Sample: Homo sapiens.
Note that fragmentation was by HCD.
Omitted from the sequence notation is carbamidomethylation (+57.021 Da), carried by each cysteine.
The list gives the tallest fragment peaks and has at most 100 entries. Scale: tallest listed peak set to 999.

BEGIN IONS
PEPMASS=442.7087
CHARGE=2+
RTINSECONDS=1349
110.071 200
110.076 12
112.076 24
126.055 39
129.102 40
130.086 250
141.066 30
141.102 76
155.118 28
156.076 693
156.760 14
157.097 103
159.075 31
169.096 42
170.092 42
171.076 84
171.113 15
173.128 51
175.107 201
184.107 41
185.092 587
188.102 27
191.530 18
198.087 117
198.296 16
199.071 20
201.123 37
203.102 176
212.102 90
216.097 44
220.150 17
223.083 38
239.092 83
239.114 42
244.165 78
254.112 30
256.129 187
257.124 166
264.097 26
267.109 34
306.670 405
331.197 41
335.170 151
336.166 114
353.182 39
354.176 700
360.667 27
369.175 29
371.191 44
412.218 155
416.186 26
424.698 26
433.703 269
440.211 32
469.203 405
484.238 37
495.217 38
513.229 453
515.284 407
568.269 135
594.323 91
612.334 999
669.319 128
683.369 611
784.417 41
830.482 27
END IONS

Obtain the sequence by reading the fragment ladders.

Precursor record: m/z 442.7087 | charge 2+ | neutral mass 883.403 Da.

y ladder, read from the C-terminal end, beginning with water plus a proton (19.018):
y1 156.076: +137.058 = H
y2 257.124: +101.048 = T
y3 354.176: +97.052 = P
y4 469.203: +115.027 = D
y5 568.269: +99.066 = V
y6 669.319: +101.050 = T
From the end of the y ladder to the whole peptide (MH+): 215.09 = a mass that would fit N + T, or Q + S

Partial sequence: <215.09>TVDPTH.

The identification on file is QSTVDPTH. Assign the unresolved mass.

215.09: QS, 215.091 by calculation
Peptide mass: 883.404 Da (calculated).

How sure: 0.99
Ion assignments: [(354.18, "y3"), (156.08, "y1"), (513.23, "b5-18"), (469.20, "y4"), (433.70, "p-18^2"), (110.07, "imm. H"), (257.12, "y2"), (568.27, "y5"), (669.32, "y6"), (198.09, "b2-18"), (336.17, "y3-18"), (216.10, "b2"), (239.11, "y2-18"), (188.10, "a2"), (199.07, "b2-17")]